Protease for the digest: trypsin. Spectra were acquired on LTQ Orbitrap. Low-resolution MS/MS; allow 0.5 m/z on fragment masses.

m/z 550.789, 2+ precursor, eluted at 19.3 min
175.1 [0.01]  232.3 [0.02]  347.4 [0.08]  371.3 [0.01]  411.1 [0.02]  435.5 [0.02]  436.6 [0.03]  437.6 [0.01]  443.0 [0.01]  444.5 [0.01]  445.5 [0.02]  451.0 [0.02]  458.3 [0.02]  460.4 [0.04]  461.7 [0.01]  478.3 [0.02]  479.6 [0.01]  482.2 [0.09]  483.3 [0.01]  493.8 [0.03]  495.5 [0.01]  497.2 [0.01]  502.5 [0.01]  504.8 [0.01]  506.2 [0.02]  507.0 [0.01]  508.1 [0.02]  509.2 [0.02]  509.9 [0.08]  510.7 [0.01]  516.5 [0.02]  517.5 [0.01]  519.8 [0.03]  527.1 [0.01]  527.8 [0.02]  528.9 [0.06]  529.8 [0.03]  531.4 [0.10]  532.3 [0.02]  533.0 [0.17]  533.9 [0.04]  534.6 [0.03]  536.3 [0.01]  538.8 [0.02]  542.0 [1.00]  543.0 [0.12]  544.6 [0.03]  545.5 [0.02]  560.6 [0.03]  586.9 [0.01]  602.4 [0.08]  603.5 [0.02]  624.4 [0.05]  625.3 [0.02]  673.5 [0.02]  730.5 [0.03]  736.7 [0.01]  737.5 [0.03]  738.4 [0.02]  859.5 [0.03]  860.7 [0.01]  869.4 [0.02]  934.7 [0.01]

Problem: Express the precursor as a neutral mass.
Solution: Result 1099.563 Da; calc: (m/z − 1.00728) × 2.

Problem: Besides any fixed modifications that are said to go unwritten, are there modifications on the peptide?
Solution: No modification to report.

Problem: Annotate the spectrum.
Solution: y3 +DGR = 347.4, y4 +I = 460.4, y5 +A = 531.4, y6 +A = 602.4, y8 +GA = 730.5, y9 +E = 859.5, b7-NH3 = 624.4, b8-NH3 = 737.5, precursor-H2O++ = 542.0, y5 13C = 532.3, y6 13C = 603.5, b7-NH3 13C = 625.3, b8-NH3 13C = 738.4, y9 13C = 860.7

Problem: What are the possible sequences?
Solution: QIEGAAAIDGR (prob. 0.99)

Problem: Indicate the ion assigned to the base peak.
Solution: That's precursor-H2O++ at m/z 542.0, in other words the whole peptide after loss of water.

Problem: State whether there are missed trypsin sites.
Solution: None were missed.

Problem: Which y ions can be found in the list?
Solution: y3, y4, y5, y6, y8 and y9.